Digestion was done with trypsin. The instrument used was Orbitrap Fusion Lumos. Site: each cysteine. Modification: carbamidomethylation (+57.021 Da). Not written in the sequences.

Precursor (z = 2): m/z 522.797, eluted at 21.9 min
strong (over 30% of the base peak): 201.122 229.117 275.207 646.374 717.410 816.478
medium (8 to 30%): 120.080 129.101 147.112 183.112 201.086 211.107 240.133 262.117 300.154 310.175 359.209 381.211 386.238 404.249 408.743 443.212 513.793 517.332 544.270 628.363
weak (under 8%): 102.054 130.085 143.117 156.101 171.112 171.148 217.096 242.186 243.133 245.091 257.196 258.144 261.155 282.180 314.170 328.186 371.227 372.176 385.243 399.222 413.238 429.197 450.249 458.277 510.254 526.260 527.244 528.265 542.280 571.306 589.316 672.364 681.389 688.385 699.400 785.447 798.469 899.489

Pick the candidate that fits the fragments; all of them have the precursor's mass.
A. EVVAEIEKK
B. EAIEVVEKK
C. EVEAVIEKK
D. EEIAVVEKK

A.

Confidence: 0.99
Marked peaks:
102.054,a1+
129.101,y1-H2O+
130.085,y1-NH3+
143.117,internal VA-CO
147.112,y1+
171.112,internal VA
201.086,internal AE
201.122,a2+
211.107,b2-H2O+
229.117,b2+
240.133,internal EK-H2O
243.133,internal EI
257.196,y2-H2O+
258.144,internal EK
275.207,y2+
300.154,internal VAE
310.175,b3-H2O+
314.170,internal AEI
328.186,b3+
359.209,y6++
371.227,a4+
372.176,internal EIE
381.211,b4-H2O+
386.238,y3-H2O+
399.222,b4+
404.249,y3+
408.743,y7++
413.238,internal VAEI
443.212,internal AEIE
458.277,y8++
510.254,b5-H2O+
513.793,precursor-H2O++
517.332,y4+
528.265,b5+
628.363,y5-H2O+
646.374,y5+
699.400,y6-H2O+
717.410,y6+
798.469,y7-H2O+
816.478,y7+